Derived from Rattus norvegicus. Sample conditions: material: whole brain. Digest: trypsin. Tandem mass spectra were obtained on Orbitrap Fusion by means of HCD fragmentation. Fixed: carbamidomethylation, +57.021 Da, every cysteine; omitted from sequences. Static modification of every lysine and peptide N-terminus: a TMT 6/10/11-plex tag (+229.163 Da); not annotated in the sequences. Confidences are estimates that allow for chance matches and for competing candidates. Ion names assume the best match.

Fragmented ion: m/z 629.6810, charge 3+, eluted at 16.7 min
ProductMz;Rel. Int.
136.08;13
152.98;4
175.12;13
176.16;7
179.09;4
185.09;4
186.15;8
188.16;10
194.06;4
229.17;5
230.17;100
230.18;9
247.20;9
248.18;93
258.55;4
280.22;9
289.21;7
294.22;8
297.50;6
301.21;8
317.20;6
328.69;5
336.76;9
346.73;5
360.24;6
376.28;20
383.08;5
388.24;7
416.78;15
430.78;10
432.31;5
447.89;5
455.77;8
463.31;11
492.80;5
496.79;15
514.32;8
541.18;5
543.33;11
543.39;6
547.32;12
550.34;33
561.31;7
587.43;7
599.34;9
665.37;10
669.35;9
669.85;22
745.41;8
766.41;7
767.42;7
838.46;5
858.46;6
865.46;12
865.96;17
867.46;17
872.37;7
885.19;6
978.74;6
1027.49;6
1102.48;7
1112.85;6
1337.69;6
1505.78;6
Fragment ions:
| m/z | ion |
|---|---|
| 230.17 | tag ion |
| 294.22 | b1 2+ |
| 376.28 | y1 |
| 430.78 | b3 2+ |
| 463.31 | y2 |
| 550.34 | y3 |
| 561.31 | b5 2+ |
| 587.43 | b1 |
| 665.37 | y4 |
| 669.35 | b7 2+ |
| 766.41 | y5 |
| 867.46 | y6 |
| 1027.49 | y7 |
| 1337.69 | b7 |
Plausible peptides:
1. KLCCTTDSSK (99%)
Mods: only the fixed ones | Elemental formula: C70[13C]12H142N17[15N]3O25S2 | Calculated mass: 1886.0210 Da | Share of listed intensity explained: 34% | Bond coverage: 8 of 9 | Species: Rattus norvegicus | Residues whose order the peaks leave open: L2-C3